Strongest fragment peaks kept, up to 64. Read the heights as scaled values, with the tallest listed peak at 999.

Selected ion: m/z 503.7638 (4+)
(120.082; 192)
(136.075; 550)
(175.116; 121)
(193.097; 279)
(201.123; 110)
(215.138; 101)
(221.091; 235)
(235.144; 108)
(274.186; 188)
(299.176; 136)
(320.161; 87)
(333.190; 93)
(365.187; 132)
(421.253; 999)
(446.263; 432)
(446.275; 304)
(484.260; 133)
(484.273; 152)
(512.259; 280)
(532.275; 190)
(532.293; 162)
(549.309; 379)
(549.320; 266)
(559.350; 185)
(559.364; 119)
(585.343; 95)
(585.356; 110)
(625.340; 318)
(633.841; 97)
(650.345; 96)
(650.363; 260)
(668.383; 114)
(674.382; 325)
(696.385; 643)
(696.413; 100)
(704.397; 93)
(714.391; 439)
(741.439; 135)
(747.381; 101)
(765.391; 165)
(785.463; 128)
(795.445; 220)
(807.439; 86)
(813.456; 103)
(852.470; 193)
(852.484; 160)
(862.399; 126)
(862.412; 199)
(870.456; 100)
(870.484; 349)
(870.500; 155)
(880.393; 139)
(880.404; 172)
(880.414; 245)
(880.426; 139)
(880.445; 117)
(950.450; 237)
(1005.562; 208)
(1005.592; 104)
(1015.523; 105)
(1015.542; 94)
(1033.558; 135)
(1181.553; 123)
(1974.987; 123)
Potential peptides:
  EPRFIAVGYVDDTQFVR: firm, 99%
Elemental formula: C92H138N24O27; Error: +4.8 ppm; Bond coverage: 11 of 16; Protein match: HLA class I histocompatibility antigen, A alpha chain (HLA-A, P04439); Location: 43-59; Observed mass: 2011.026 Da; Order taken from the database: E1-A6
Assignments: y1 175.116 | y2 274.186 | y3 421.253 | y4 549.309 | y5 650.363 | y6 765.391 | y7 880.414 | b6 714.391 | b7 813.456 | b8 870.484 | b9 1033.558 | y4-17 532.293 | y6-18 747.381 | y7-18 862.399 | y10-18 1181.553 | b3-18 365.187 | b4-18 512.259 | b5-18 625.340 | b6-18 696.385 | b7-18 795.445 | b8-18 852.470 | b9-18 1015.542 | a7 785.463 | int GY-28 193.097 | int GY 221.091 | int VGY 320.161 | imm. F 120.082 | imm. Y 136.075

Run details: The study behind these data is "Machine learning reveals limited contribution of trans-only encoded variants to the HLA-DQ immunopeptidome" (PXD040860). The sample comes from Homo sapiens. Conditions of this sample: run type: fraction series; strain: IHW09061; material: HLA-homozygous B lymphoblastoid cells; medium: RPMI with 15% fetal bovine serum and sodium pyruvate; extract: HLA-DQ-bound peptides (SPVL3 antibody affinity eluate); fraction: RP-HPLC fraction 23. Data were acquired on peptides that had not been treated with a protease. The instrument was TripleTOF 5600.